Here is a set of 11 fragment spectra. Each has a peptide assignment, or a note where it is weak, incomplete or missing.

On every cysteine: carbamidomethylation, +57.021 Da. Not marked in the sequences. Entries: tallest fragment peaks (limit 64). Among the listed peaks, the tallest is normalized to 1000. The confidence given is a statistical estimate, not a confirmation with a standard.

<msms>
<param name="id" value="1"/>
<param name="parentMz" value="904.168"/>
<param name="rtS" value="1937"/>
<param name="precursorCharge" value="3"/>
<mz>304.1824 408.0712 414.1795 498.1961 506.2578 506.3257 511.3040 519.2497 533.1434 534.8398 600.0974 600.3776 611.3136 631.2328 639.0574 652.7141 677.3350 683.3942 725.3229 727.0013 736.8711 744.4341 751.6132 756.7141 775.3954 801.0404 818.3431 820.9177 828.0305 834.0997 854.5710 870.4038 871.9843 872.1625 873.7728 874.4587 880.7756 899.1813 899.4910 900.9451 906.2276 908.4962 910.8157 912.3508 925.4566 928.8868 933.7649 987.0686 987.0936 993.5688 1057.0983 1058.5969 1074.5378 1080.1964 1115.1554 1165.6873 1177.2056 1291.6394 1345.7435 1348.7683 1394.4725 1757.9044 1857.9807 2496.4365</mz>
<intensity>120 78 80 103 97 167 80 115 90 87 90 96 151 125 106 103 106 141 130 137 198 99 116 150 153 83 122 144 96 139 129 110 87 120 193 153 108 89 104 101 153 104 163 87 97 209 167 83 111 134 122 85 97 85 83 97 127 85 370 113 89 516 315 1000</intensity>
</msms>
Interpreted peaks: y7 = 854.5710 | y9²⁺ +DV = 534.8398 | y22 = 2496.4365 | b6 = 611.3136 | b12 = 1345.7435 | b16 = 1757.9044 | y12-NH3 = 1348.7683
Proposed peptide: VDAPVEKPAKFYPAEDVKKPLVNR
ID confidence: 0.90
Share of listed intensity explained: 26%
Order taken from the database: V1-D2, A3-E6, K7-Y12, P13-E15, K18-R24

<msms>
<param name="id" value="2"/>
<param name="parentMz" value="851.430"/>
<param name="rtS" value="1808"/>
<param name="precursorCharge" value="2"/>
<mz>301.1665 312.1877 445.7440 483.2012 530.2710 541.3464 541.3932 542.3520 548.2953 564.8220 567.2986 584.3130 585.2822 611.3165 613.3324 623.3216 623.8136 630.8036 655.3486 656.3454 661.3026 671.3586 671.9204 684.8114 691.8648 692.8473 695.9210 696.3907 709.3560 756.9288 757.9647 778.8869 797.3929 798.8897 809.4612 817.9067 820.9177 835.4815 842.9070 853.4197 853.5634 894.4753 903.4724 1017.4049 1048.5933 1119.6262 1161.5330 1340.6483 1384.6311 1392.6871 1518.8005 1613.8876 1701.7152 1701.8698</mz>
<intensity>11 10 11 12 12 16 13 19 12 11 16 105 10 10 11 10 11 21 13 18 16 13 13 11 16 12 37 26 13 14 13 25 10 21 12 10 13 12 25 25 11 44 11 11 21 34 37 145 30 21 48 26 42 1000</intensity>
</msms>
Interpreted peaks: y9 = 1161.5330 | y11²⁺ +KK = 709.3560 | b5 = 541.3464 | b11²⁺ = 623.3216 | b12 +F = 1392.6871 | parent-NH3²⁺ = 842.9070
Proposed peptide: ANVKKPDTDFEFYK
ID confidence: 0.90
Share of listed intensity explained: 6%
Order taken from the database: A1-V3, P6-E11, Y13-K14

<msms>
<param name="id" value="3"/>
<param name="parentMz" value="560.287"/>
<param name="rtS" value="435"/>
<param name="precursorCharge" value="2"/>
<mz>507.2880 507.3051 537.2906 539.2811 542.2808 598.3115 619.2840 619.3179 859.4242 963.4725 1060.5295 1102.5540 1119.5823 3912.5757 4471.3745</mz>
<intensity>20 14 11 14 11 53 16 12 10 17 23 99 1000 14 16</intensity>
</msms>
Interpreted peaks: y9 = 963.4725 | b6 = 598.3115 | y5-NH3 = 619.2840
Proposed peptide: RGAQANPYSR
ID confidence: 0.60

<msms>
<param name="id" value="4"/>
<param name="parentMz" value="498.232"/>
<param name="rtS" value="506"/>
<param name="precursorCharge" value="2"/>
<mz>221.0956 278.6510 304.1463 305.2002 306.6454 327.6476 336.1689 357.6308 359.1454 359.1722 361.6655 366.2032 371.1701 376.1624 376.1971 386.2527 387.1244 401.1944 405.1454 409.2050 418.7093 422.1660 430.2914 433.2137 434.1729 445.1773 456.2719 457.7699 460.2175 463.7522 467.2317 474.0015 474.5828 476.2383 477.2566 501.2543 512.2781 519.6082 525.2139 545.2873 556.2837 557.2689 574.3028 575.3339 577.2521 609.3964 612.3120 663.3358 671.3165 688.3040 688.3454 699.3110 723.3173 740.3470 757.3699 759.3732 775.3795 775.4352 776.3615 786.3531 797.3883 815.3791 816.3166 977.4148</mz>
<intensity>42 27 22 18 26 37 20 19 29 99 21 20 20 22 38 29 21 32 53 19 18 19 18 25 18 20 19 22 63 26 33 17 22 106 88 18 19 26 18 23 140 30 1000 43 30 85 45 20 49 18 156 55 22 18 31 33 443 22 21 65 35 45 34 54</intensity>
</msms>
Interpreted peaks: y3 +NSR = 376.1971 | y4 +T = 477.2566 | y5 +P = 574.3028 | y6 +N = 688.3454 | y7 +S = 775.3795 | b2 +GY = 221.0956 | b4 +SN = 422.1660 | y3-NH3 = 359.1722 | y4-NH3 = 460.2175 | y5-H2O = 556.2837 | y5-NH3 = 557.2689 | y5-H2O²⁺ = 278.6510 | y6-NH3 = 671.3165 | y6-NH3²⁺ = 336.1689 | y7-H2O = 757.3699 | b4-NH3 = 405.1454
Proposed peptide: GYSNPTNSR
ID confidence: 0.99
Share of listed intensity explained: 62%
Order taken from the database: G1-Y2, N7-R9

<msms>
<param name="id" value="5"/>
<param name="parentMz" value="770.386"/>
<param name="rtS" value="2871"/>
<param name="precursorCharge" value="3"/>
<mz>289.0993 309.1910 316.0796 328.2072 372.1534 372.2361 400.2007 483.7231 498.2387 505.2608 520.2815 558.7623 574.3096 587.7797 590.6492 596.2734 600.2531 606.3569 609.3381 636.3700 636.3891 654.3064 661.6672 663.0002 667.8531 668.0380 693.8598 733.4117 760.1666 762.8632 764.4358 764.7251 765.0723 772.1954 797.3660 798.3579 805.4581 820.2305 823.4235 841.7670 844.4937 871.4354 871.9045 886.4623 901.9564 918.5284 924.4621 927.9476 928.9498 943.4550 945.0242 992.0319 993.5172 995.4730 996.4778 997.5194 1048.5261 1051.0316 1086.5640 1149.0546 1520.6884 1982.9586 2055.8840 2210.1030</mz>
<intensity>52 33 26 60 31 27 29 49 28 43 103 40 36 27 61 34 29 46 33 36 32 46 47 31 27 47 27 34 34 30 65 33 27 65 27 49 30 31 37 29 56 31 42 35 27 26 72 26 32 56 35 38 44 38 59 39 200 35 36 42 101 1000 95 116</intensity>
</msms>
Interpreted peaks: y5 = 636.3700 | y6 +Q = 764.4358 | y7 +C = 924.4621 | y14²⁺ = 943.4550 | y15 +P = 1982.9586 | y16²⁺ +I = 1048.5261 | y17 +N = 2210.1030 | b3-H2O = 309.1910 | internal CQ = 289.0993
Proposed peptide: VNIPDERFDWLCQTYKPK
ID confidence: 0.90
Share of listed intensity explained: 42%
Order taken from the database: D5-L11, T14-K18

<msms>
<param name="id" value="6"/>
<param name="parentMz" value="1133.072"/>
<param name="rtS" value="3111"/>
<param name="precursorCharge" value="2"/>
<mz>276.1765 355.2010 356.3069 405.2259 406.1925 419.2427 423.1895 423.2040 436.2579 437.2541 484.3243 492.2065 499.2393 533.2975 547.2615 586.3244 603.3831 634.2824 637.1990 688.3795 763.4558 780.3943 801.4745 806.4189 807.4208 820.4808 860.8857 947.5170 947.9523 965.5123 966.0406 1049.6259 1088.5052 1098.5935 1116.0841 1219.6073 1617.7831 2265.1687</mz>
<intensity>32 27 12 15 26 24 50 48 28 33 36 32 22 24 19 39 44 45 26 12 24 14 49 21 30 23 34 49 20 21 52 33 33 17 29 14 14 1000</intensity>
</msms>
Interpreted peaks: y4 = 533.2975 | y13²⁺ = 780.3943 | y17²⁺ = 965.5123 | b4 = 423.1895 | b9 = 947.5170 | b7-H2O = 688.3795
Proposed peptide: ATYSLLGLQTYFTSGEKETR
ID confidence: 0.90
Share of listed intensity explained: 8%
Order taken from the database: A1-Y3, L5-G7, L8-Q9, T10-E16, K17-R20

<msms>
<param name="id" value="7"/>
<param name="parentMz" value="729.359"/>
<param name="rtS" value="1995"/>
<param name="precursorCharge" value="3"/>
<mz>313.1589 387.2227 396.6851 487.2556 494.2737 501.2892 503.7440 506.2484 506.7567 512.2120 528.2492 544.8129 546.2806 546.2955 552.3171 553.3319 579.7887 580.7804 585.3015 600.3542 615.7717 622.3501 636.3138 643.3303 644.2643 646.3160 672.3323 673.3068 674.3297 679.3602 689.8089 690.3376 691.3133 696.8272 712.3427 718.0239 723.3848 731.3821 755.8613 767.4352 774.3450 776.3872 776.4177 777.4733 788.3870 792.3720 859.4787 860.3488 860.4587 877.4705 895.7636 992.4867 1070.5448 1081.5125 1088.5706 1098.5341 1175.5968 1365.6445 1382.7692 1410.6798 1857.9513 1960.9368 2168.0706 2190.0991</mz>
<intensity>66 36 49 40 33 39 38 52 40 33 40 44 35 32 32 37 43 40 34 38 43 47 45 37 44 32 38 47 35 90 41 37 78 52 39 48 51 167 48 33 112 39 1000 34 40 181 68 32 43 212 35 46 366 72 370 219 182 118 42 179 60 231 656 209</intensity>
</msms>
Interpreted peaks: y4 = 494.2737 | y5 +Q = 622.3501 | y6 +G = 679.3602 | y7 +P = 776.4177 | y8 +T = 877.4705 | y10 +PN = 1088.5706 | y11 +S = 1175.5968 | b4 = 552.3171 | b8²⁺ = 506.2484 | b9 +S = 1098.5341 | b12 +PNT = 1410.6798 | y9-H2O²⁺ = 487.2556 | y10-H2O = 1070.5448 | y11-NH3²⁺ = 579.7887 | y17-H2O = 1857.9513 | b9-NH3 = 1081.5125 | b11-H2O²⁺ = 646.3160 | b12-H2O²⁺ = 696.8272 | b14-NH3²⁺ = 774.3450
Proposed peptide: FYKLNTDESPNTPGQYGVR
ID confidence: 0.90
Share of listed intensity explained: 50%
Order taken from the database: F1-L4, N5-E8, P10-N11, Y16-R19

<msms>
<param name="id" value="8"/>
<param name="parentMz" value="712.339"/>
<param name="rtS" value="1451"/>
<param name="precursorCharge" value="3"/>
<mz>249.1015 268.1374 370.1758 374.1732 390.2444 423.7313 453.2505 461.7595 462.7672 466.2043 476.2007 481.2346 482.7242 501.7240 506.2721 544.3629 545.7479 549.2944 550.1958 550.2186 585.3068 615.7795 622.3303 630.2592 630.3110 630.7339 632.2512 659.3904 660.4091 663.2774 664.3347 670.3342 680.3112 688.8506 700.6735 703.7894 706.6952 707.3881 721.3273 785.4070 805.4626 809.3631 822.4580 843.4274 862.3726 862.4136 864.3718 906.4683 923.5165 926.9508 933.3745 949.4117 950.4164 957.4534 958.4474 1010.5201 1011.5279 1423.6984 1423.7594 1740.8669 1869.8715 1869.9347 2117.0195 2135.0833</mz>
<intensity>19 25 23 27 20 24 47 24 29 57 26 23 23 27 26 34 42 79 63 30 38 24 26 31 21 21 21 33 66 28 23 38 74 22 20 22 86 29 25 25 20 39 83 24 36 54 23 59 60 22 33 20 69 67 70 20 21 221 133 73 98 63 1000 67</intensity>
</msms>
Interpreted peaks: y4 = 544.3629 | y5 +D = 659.3904 | y6 +Y = 822.4580 | y7 +T = 923.5165 | y8 +S = 1010.5201 | y9²⁺ +S = 549.2944 | y16 = 1740.8669 | y17 +E = 1869.8715 | b6 = 680.3112 | b7 +E = 809.3631 | y7-NH3 = 906.4683 | y7-H2O²⁺ = 453.2505 | y16-NH3²⁺ = 862.4136 | y17-NH3²⁺ = 926.9508 | b2-NH3 = 249.1015 | b5-NH3 = 550.1958 | b6-NH3 = 663.2774 | b8-H2O = 862.3726 | b9-H2O = 949.4117 | y8 13C = 1011.5279
Proposed peptide: QHEGDLEASASSTYDLQRK
ID confidence: 0.90
Share of listed intensity explained: 26%
Order taken from the database: Q1-H2, G4-L6, A8-A10, L16-K19

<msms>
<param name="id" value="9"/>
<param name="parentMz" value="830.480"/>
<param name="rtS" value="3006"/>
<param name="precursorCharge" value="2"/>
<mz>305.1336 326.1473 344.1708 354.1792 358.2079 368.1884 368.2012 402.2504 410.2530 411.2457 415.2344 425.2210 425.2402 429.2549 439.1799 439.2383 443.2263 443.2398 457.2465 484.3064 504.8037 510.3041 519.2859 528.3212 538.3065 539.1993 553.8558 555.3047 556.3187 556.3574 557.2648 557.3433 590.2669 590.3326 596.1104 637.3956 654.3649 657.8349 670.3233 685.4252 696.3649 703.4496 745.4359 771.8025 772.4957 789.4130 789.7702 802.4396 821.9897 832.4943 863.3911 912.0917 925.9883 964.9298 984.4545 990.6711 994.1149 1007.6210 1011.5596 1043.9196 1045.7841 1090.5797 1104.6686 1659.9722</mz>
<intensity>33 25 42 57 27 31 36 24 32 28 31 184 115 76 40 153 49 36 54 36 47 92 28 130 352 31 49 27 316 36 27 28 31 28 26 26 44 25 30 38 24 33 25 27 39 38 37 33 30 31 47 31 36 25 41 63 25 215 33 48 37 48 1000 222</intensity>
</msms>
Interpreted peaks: y4 = 402.2504 | y7 +GLL = 685.4252 | y10 +PPQ = 1007.6210 | y11 +P = 1104.6686 | y16²⁺ = 745.4359 | b6 = 443.2263 | b7 +I = 556.3187 | b6-H2O = 425.2210 | b7-H2O = 538.3065 | a6 = 415.2344 | a7 = 528.3212 | parent-NH3²⁺ = 821.9897 | parent = 1659.9722 | internal PPPQGL = 590.3326
Proposed peptide: VAGGGTIPPPQGLLGLGR
ID confidence: 0.90
Share of listed intensity explained: 56%
Order taken from the database: V1-A2, G3-T6, P9-Q11, G12-L14, G15-R18

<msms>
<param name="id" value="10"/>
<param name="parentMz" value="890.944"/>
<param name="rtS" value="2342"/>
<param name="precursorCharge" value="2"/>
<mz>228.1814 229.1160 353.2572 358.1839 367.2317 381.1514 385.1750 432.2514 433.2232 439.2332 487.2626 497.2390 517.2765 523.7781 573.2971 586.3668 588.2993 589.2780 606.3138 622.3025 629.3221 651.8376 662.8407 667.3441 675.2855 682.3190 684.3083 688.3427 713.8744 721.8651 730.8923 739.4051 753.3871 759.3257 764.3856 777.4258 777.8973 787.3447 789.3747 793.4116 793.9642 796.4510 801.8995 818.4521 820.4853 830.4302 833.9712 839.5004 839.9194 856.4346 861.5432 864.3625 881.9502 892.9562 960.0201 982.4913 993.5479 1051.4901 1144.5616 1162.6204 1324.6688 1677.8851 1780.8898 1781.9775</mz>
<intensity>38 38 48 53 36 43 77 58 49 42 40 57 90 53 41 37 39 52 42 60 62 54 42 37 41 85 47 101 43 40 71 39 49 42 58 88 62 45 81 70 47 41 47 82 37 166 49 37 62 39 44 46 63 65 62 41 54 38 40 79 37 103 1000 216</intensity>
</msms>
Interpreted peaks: y5 = 667.3441 | y6 +P = 764.3856 | y7²⁺ +T = 433.2232 | y8 +K = 993.5479 | y11 +MEA = 1324.6688 | y11²⁺ = 662.8407 | b2 +DI = 229.1160 | b11²⁺ = 622.3025 | y9-H2O²⁺ = 523.7781 | y10-H2O²⁺ = 588.2993 | parent-H2O²⁺ = 881.9502 | parent = 1780.8898
Proposed peptide: DIEVMEAKTPEDIYK
ID confidence: 0.90
Share of listed intensity explained: 33%
Order taken from the database: D1-I2, E3-V4, M5-A7, D12-K15

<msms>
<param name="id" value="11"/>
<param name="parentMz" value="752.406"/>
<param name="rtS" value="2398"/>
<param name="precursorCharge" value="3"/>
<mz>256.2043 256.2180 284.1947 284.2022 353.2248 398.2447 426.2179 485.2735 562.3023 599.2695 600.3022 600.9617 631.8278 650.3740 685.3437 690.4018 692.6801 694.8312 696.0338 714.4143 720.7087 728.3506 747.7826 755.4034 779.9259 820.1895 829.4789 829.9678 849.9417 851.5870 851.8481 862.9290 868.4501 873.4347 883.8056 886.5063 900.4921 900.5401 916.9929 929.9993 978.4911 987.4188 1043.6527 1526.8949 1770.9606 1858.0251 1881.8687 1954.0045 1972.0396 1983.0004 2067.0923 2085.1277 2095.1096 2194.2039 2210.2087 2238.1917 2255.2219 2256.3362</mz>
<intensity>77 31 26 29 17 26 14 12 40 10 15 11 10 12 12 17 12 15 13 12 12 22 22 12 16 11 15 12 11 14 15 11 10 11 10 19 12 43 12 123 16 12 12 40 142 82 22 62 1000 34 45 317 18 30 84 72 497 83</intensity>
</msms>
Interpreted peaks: b3 +AVL = 284.1947 | b17 = 1972.0396 | y17-H2O = 2067.0923 | b17-H2O = 1954.0045 | a3 = 256.2043
Proposed peptide: AVLMLSLRCTGHRVVDYHK
ID confidence: 0.60

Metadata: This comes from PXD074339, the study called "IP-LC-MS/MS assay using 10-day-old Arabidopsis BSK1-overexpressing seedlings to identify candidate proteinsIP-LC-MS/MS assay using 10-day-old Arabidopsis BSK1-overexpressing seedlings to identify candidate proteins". Material from Arabidopsis thaliana was analysed. Seedling proteins extracted in sucrose/Tris buffer, anti-GFP magnetic bead immunoprecipitation, DTT reduction, iodoacetamide alkylation, trypsin digestion; Easy-nLC 1200 coupled to timsTOF Pro LC-MS/MS. Sample details: material: seedlings; time: 10 days; extract: anti-GFP immunoprecipitation. enzyme=trypsin. The instrument in this experiment was timsTOF Pro; ions were fragmented by CID.